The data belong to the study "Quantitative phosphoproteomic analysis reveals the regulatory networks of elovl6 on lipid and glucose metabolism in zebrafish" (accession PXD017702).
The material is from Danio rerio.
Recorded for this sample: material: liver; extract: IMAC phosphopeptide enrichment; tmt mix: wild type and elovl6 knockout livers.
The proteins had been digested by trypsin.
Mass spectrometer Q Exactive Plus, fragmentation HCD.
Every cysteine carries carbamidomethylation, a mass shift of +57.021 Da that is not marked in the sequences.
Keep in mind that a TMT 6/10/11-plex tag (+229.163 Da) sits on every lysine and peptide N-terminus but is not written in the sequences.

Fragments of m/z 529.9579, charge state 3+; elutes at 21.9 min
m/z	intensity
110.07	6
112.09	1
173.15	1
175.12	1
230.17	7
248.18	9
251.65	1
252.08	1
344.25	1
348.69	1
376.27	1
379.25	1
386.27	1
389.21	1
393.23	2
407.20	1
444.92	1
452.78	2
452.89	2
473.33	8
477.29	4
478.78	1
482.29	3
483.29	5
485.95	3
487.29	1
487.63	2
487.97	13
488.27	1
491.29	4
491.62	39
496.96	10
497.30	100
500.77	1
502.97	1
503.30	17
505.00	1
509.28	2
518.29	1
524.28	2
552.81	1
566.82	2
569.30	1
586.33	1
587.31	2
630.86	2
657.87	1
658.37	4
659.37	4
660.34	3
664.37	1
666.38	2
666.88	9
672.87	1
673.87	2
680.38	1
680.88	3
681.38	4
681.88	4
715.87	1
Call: RMS[Phospho]FQRPK (99%)
Mods: phosphorylation on S3
Molecular formula: C61[13C]8H117N18[15N]2O18PS
Monoisotopic mass: 1586.8522 Da
Mass error: -0.2 ppm
Share of listed intensity explained: 41%
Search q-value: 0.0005
Protein: Oxidation resistance protein 1 (oxr1a, A0A8M9PD70)
Position in protein: 88-95
Protein's organism: Danio rerio
Measured neutral mass: 1586.852 Da
Order taken from the database: M2-S3, Q5-R6
Explained peaks: immonium R-NH3 112.09; whole tag 230.17; y1 376.27; y4^2 379.25; b1 386.27; y5^2 452.78; y2 473.33; y6-H3PO4^2 487.29; parent-H3PO4^3 497.30; b6-H3PO4^2 509.28; parent-NH3^3 524.28; y7-H3PO4^2 552.81; b3-H3PO4 586.33